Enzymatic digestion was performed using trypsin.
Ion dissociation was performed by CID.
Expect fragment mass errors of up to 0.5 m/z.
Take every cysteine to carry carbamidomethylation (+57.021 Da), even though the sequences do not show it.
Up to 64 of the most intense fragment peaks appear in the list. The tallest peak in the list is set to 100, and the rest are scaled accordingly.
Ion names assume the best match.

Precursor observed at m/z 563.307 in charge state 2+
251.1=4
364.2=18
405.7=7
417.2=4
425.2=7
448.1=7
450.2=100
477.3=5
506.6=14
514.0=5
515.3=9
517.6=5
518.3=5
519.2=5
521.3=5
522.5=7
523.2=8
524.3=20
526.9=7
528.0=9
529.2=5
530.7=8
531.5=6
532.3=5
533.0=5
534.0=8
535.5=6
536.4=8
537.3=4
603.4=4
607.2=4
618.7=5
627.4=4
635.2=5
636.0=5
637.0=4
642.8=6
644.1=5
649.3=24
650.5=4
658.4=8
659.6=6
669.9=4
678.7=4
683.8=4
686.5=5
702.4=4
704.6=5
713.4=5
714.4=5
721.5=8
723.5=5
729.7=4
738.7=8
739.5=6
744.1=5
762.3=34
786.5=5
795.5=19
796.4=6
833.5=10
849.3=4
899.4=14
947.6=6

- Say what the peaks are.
  649.3  y6
762.3  y7
899.4  y8
450.2  y8^2+
364.2  b3
477.3  b4
704.6  b6
833.5  b7
947.6  b9
686.5  b6-H2O

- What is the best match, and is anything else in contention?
  ILHIKVEGGC
Chance of being right: 99%
Next best: none

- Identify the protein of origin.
  F-box only protein 41 (Fbxo41, Q6NS60, Mus musculus), residues 864 to 873 (shared; other genes: 1).